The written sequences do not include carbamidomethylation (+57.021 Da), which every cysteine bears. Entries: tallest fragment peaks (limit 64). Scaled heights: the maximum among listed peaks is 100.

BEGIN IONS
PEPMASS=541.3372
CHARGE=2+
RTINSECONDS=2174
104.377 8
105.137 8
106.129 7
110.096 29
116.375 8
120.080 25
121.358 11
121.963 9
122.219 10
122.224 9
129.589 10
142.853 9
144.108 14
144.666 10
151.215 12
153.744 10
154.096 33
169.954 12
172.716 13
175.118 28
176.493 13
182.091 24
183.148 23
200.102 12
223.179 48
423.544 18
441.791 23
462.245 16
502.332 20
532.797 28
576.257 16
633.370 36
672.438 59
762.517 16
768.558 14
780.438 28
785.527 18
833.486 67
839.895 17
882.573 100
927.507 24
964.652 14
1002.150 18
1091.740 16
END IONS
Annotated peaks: y1 175.118, y4 502.332, y6 672.438, y7 785.527, y8 882.573, y8 2+ 441.791, b2 200.102, b2-H2O 182.091
Possible sequences:
1. QAPLGITILR - secure
Molecular formula: C49H88N14O13 | Monoisotopic mass: 1080.6655 Da | Precursor mass error: -5.2 ppm | Matched intensity: 30% | Cleavages seen: 5 of 9 | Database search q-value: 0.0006 | Protein match: histidine kinase (Fjoh_4842, A5FAC0) | Position in protein: 440-449 | Species: Flavobacterium johnsoniae | Neutral mass: 1080.660 Da | Order not fixed by the main ion series: Q1-A2, G5-I6, T7-L9

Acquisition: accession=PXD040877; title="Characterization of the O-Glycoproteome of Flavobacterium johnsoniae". The sample derives from Flavobacterium johnsoniae UW101. The sample: strain: UW101; material: soluble fraction; extract: SDS-PAGE gel bands, trypsin digest. The protein sample was treated with trypsin for digestion. Mass spectrometer: Orbitrap Fusion Lumos.